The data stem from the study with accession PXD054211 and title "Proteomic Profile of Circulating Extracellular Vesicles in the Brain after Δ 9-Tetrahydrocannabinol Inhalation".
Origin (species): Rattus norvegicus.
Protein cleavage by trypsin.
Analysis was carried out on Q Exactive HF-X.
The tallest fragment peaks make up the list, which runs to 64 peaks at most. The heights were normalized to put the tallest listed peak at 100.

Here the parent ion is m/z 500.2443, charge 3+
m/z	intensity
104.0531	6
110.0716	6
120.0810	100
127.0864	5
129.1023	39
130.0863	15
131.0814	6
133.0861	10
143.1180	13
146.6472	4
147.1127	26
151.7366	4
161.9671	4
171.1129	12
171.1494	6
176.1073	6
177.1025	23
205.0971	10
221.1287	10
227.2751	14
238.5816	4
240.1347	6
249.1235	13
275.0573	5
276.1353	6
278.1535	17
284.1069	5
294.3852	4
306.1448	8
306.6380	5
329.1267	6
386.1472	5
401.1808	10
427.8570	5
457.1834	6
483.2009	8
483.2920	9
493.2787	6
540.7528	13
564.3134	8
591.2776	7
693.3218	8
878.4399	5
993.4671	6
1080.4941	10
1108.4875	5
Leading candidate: LGFTSDTDRVEMK, high, 99%
Modified residues: none; Elemental formula: C63H103N17O23S; Share of listed intensity explained: 67%; Bonds covered: 8 of 12; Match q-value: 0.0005; From protein: Ankyrin 1 (Ank1, A0A8I5ZJ94); Protein positions: 1435-1447; Taxon: Rattus norvegicus
Marked peaks: 120.08 imm(F), 129.10 y1-H2O, 147.11 y1, 177.10 int. GF-CO, 278.15 y2, 130.09 y1-NH3, 540.75 y9++, 249.12 int. FT, 143.12 a2, 171.11 b2, 205.10 int. GF, 221.13 int. FT-CO, 1080.49 y9, 693.32 y12++, 306.14 int. GFT, 591.28 y10++, 104.05 imm(M), 993.47 b9, 878.44 y7